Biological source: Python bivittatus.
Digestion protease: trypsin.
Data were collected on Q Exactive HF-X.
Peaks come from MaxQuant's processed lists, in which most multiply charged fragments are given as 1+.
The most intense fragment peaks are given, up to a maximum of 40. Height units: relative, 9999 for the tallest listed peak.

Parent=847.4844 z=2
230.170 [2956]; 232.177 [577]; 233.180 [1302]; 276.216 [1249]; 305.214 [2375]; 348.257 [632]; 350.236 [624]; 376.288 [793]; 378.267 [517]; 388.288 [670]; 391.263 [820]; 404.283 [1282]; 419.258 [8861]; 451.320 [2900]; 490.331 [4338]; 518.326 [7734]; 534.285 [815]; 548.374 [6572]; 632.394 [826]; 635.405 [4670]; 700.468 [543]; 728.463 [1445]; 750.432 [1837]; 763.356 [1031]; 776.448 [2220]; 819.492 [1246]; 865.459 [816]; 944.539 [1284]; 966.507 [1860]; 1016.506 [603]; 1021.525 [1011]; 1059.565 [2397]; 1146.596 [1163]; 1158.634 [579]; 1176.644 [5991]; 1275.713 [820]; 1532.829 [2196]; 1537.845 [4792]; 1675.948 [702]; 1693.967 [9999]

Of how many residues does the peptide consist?
It contains 10 residues.

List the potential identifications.
[+304.2071]-NVPITDDSPK[+304.2071] (99%)

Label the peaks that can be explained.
[(451.32, "y1 +K[+304.2071]"), (548.37, "y2 +P"), (635.41, "y3 +S"), (750.43, "y4 +D"), (865.46, "y5 +D"), (966.51, "y6 +T"), (1176.64, "y8 +PI"), (1275.71, "y9 +V"), (419.26, "b1 +[+304.2071]-N"), (518.33, "b2 +V"), (728.46, "b4 +PI"), (944.54, "b6 +TD"), (1059.57, "b7 +D"), (1146.60, "b8 +S"), (1158.63, "y8-H2O"), (391.26, "a1"), (490.33, "a2"), (700.47, "a4"), (1693.97, "prec"), (305.21, "whole tag")]

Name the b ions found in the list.
b1, b2, b4, b6, b7 and b8.

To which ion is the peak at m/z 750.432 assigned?
What appears at m/z 750.432 is y4, namely the last 4 residues (DSPK), charge 1+.